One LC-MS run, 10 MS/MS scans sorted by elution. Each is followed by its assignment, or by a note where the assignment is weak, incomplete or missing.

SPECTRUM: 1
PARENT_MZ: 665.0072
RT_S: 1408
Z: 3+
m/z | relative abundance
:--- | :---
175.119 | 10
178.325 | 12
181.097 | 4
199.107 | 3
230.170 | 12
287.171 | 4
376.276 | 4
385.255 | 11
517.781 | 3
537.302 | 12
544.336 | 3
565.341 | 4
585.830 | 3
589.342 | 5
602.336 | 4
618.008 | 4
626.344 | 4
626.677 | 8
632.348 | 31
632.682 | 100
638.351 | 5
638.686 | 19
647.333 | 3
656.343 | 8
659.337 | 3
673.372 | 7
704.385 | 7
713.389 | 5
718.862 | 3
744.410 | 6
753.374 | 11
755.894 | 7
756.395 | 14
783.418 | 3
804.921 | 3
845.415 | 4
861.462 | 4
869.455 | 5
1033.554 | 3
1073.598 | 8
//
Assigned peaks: 175.119 y_1 | 230.170 whole tag | 385.255 y_3 | 602.336 b_4 | 632.348 p-H3PO4+++ | 659.337 p-NH3+++ | 673.372 b_5 | 744.410 b_6 | 755.894 b_13-H3PO4++
Matches:
  (+229.16)-TEAAAATPQRSQS(+79.97)PLR, probability 0.70
  (+229.16)-TEAAAATPQRS(+79.97)QSPLR, probability 0.10
  (+229.16)-TEAAAAT(+79.97)PQRSQSPLR, probability 0.10
Too few site-determining ions to place the modification firmly.
From protein: BAG family molecular chaperone regulator 3 (Bag3, Q9JLV1)

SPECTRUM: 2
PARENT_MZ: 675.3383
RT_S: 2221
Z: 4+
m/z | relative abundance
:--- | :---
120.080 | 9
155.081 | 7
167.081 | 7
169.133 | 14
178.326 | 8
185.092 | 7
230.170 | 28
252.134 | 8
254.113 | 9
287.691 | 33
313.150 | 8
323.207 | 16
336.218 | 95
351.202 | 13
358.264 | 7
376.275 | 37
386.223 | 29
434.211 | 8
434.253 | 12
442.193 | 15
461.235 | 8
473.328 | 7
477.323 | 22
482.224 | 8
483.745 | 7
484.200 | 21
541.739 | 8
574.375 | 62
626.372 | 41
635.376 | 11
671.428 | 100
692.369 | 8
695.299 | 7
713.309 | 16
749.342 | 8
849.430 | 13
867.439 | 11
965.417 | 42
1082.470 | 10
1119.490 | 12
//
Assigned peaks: 155.081 internal PG | 167.081 internal PS-H2O | 185.092 internal PS | 230.170 whole tag | 252.134 internal PGP | 287.691 y_3++ | 313.150 internal PSQ | 336.218 y_4++ | 351.202 internal PGPV | 358.264 y_1-H2O | 376.275 y_1 | 386.223 b_2-H3PO4 | 442.193 internal PSQE | 477.323 y_2 | 482.224 internal PPATD | 484.200 b_2 | 574.375 y_3 | 671.428 y_4 | 692.369 y_11++ | 749.342 b_5 | 867.439 b_7-H3PO4 | 965.417 b_7 | 1119.490 b_9
Matches:
  (+229.16)-SS(+79.97)PPATDPGPVPSSPSQEPPTK(+229.16), probability 0.75
  (+229.16)-S(+79.97)SPPATDPGPVPSSPSQEPPTK(+229.16), probability 0.15
Too few site-determining ions to place the modification firmly.
From protein: UBX domain-containing protein 1 (Ubxn1, Q922Y1)

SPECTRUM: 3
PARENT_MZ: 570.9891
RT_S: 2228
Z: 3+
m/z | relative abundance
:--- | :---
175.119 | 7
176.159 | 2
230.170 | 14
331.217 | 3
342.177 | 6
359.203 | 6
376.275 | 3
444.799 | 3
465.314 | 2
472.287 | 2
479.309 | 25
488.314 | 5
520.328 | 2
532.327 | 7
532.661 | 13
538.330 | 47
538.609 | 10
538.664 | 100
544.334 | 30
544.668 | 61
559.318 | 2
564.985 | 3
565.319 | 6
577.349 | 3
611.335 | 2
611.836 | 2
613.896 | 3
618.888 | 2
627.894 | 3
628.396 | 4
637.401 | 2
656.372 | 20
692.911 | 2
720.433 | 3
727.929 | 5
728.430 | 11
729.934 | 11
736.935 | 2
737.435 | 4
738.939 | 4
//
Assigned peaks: 175.119 y_1 | 230.170 whole tag | 331.217 b_1 | 342.177 y_3-NH3 | 359.203 y_3 | 444.799 b_4++ | 472.287 y_4 | 479.309 b_5-H3PO4++ | 538.330 p-H3PO4+++ | 559.318 y_5 | 564.985 p-H2O+++ | 565.319 p-NH3+++ | 611.335 b_7-H2O++ | 611.836 b_7-H2O++ isotope | 627.894 b_8-H3PO4++ | 628.396 b_8-H3PO4++ isotope | 656.372 y_6
Matches:
  (+229.16)-TLSK(+229.16)S(+79.97)PSLPSR, probability 0.98
Cleavages seen: 7 of 10 | From protein: CAP-Gly domain-containing linker protein 4 (Clip4, Q8CI96)

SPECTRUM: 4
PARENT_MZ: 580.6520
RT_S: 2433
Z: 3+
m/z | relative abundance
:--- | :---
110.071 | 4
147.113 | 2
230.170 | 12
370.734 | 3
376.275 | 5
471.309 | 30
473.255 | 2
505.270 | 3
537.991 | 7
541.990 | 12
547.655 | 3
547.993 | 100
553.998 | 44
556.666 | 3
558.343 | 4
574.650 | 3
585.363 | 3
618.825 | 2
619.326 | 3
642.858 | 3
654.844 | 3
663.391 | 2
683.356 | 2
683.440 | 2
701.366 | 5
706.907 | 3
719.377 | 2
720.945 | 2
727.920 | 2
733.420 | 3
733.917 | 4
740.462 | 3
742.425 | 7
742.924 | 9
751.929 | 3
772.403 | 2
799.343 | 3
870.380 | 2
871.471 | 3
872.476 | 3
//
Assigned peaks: 230.170 whole tag | 370.734 y_5-NH3++ | 376.275 y_1 | 471.309 y_7++ | 473.255 b_3-H3PO4 | 547.993 p-H3PO4+++ | 574.650 p-H2O+++ | 585.363 y_9++ | 663.391 y_11-H3PO4++ | 683.440 y_4-NH3 | 701.366 b_5-H3PO4 | 740.462 y_5-NH3 | 772.403 b_6-H3PO4 | 799.343 b_5 | 870.380 b_6
Matches:
  (+229.16)-SSS(+79.97)LDALGPARK(+229.16), probability 0.40
  (+229.16)-SS(+79.97)SLDALGPARK(+229.16), probability 0.40
  (+229.16)-S(+79.97)SSLDALGPARK(+229.16), probability 0.05
Too few site-determining ions to place the modification firmly.
From protein: Uncharacterized protein C1orf198 homolog (Q8C3W1)

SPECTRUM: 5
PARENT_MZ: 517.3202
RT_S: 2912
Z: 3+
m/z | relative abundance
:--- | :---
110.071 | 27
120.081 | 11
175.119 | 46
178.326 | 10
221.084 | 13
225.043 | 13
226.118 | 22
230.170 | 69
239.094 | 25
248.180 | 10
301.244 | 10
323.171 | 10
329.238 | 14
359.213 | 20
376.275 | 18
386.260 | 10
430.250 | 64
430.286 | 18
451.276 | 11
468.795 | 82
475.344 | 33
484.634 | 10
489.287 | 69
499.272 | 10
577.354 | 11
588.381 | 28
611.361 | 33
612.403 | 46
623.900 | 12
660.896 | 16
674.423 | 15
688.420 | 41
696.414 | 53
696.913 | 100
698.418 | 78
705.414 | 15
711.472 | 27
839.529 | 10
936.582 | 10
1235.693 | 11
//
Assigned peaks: 120.081 imm F | 175.119 y_1 | 230.170 whole tag | 301.244 a_1 | 329.238 b_1 | 430.286 b_2 | 577.354 b_3 | 588.381 b_6++ | 611.361 y_8++ | 623.900 b_7++ | 688.420 b_8++ | 705.414 b_4
Matches:
  (+229.16)-VTFQLK(+229.16)AER, probability 0.99
Cleavages seen: 7 of 8

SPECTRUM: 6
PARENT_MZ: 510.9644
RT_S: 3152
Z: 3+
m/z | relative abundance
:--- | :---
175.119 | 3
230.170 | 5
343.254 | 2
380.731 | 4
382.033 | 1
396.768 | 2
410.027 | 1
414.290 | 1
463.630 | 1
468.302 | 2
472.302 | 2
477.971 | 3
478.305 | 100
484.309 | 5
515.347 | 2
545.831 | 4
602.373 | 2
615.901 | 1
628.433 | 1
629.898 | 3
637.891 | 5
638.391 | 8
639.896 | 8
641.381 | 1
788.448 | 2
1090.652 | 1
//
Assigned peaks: 175.119 y_1 | 230.170 whole tag | 343.254 b_1 | 396.768 y_4++ | 414.290 b_2 | 478.305 p-H3PO4+++ | 545.831 y_8-H3PO4++ | 628.433 y_3-NH3 | 629.898 b_8-H3PO4++ | 641.381 b_5-H3PO4 | 788.448 b_6-H3PO4 | 1090.652 y_8-H3PO4
Matches:
  (+229.16)-IATGS(+79.97)FLK(+229.16)R, probability 0.70
  (+229.16)-IAT(+79.97)GSFLK(+229.16)R, probability 0.30
Too few site-determining ions to place the modification firmly.
From protein: Bifunctional phosphoribosylaminoimidazole carboxylase/phosphoribosylaminoimidazole succinocarboxamide synthetase (Paics, Q9DCL9)

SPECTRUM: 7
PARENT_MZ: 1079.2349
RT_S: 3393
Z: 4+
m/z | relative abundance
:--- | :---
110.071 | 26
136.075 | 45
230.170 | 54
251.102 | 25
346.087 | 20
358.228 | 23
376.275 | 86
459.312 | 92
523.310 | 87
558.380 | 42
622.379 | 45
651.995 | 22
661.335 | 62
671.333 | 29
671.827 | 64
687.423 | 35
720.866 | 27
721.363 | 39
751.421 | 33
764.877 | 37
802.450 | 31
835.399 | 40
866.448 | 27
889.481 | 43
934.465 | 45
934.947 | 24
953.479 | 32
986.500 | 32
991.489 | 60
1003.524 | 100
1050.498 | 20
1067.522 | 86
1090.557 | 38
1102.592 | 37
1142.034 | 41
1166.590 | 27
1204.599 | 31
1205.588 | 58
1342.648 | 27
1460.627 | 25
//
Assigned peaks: 110.071 imm H | 136.075 imm Y | 230.170 whole tag | 346.087 internal DDD | 358.228 b_1 | 376.275 y_1 | 459.312 y_2-CH4SO | 523.310 y_2 | 558.380 y_3-CH4SO | 622.379 y_3 | 661.335 b_4 | 671.333 b_11++ | 687.423 y_4-CH4SO | 720.866 b_12++ | 721.363 b_12++ isotope | 751.421 y_4 | 802.450 y_5-CH4SO | 835.399 b_6 | 866.448 y_5 | 889.481 y_6-CH4SO | 934.465 b_7 | 953.479 y_6 | 991.489 b_8 | 1003.524 y_7-CH4SO | 1050.498 y_7-NH3 | 1067.522 y_7 | 1090.557 b_9 | 1102.592 y_8-CH4SO | 1166.590 y_8 | 1204.599 b_10
Matches:
  (+229.16)-QTSDSSVGVNHVSSTTS(+79.97)LGEDYEDDDLVNSDEVM(+15.99)K(+229.16), probability 0.25
  (+229.16)-QTSDSSVGVNHVSS(+79.97)TTSLGEDYEDDDLVNSDEVM(+15.99)K(+229.16), probability 0.20
  (+229.16)-QTSDSSVGVNHVS(+79.97)STTSLGEDYEDDDLVNSDEVM(+15.99)K(+229.16), probability 0.15
  (+229.16)-QTSDSSVGVNHVSSTTSLGEDY(+79.97)EDDDLVNSDEVM(+15.99)K(+229.16), probability 0.15
Too few site-determining ions to place the modification firmly.

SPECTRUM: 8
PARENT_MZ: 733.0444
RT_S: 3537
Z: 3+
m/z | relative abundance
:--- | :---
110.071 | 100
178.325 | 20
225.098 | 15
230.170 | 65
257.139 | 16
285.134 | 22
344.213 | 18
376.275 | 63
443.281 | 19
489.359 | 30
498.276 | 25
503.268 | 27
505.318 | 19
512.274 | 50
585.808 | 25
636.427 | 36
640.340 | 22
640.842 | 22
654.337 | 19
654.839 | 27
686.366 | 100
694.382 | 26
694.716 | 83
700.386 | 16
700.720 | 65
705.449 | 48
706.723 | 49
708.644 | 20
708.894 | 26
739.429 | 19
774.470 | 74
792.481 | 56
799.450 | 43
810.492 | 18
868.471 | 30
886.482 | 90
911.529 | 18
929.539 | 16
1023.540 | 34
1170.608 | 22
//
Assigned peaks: 110.071 imm H | 225.098 internal SH | 230.170 whole tag | 257.139 internal HF-CO | 285.134 internal HF | 344.213 b_1 | 376.275 y_1 | 443.281 b_2 | 489.359 y_2 | 503.268 b_7-H2O++ | 512.274 b_7++ | 585.808 b_8++ | 636.427 y_3 | 654.337 b_9++ | 654.839 b_9++ isotope | 686.366 b_4 | 700.386 p-H3PO4+++ | 705.449 y_4-H3PO4 | 792.481 y_5-H3PO4 | 799.450 b_5 | 868.471 b_6-H2O | 886.482 b_6 | 929.539 y_6-H3PO4 | 1023.540 b_7 | 1170.608 b_8
Matches:
  (+229.16)-NVQDISHFHSS(+79.97)FLK(+229.16), probability 0.95
Cleavages seen: 11 of 13 | From protein: Obscurin (Obscn, A2AAJ9)

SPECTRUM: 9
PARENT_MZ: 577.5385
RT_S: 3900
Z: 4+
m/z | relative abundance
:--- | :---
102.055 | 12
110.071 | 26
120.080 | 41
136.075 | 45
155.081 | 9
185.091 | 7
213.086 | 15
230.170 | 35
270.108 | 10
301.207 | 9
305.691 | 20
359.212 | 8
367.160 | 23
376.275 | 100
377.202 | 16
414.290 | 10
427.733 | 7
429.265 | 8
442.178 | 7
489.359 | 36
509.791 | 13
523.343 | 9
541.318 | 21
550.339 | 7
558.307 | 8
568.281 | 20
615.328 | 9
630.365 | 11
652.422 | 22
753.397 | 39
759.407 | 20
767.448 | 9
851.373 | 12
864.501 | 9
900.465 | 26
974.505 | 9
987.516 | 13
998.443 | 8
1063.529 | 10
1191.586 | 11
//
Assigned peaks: 102.055 imm E | 120.080 imm F | 136.075 imm Y | 155.081 internal PG | 185.091 internal PD-CO | 213.086 internal PD | 230.170 whole tag | 270.108 internal GPD | 359.212 b_1 | 367.160 internal PGPD | 376.275 y_1 | 489.359 y_2 | 509.791 y_7++ | 541.318 b_3-H3PO4 | 652.422 y_3 | 753.397 b_5-H3PO4 | 767.448 y_4 | 851.373 b_5 | 864.501 y_5 | 900.465 b_6-H3PO4 | 998.443 b_6 | 1063.529 b_7-H3PO4 | 1191.586 b_8-H3PO4
Matches:
  (+229.16)-ELS(+79.97)PDFYQPGPDYIK(+229.16), probability 0.99
Cleavages seen: 9 of 14 | From protein: Junctophilin-1 (Jph1, Q9ET80)

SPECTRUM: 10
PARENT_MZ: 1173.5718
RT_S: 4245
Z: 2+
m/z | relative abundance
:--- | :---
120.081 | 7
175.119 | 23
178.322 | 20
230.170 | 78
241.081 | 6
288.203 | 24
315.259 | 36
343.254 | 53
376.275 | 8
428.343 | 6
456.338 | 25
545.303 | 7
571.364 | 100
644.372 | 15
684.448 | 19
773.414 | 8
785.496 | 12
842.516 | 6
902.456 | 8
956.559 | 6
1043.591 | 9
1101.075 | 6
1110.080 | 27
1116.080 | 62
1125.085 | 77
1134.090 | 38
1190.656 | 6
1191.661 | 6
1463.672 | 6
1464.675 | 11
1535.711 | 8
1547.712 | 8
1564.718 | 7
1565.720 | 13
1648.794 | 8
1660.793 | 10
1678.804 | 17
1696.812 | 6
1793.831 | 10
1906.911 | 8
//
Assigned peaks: 120.081 imm F | 175.119 y_1 | 230.170 whole tag | 288.203 y_2 | 315.259 a_1 | 343.254 b_1 | 428.343 a_2 | 456.338 b_2 | 545.303 y_4 | 571.364 b_3 | 644.372 y_5 | 684.448 b_4 | 773.414 y_6 | 785.496 b_5 | 842.516 b_6 | 902.456 y_7 | 956.559 b_8 | 1043.591 b_9 | 1190.656 b_10 | 1191.661 b_10 isotope | 1463.672 y_14-H3PO4 | 1564.718 y_15-H3PO4 | 1565.720 y_15-H3PO4 isotope
Matches:
  (+229.16)-IIDITGGGSFSS(+79.97)EEVQELR, probability 0.65
  (+229.16)-IIDITGGGSFS(+79.97)SEEVQELR, probability 0.30
Too few site-determining ions to place the modification firmly.
From protein: Phosphorylase b kinase gamma catalytic chain, skeletal muscle/heart isoform (Phkg1, P07934)

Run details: The biological material was derived from Mus musculus. Conditions of this sample: strain: C57BL/6J; material: quadriceps muscle; extract: TiO2 phosphopeptide enrichment (acetyl-lysine flow-through); sex: female; mixed groups: young, aged, aged + Corylin, pooled reference. Enzymatic digestion was performed using trypsin. MS used: Orbitrap Fusion Lumos.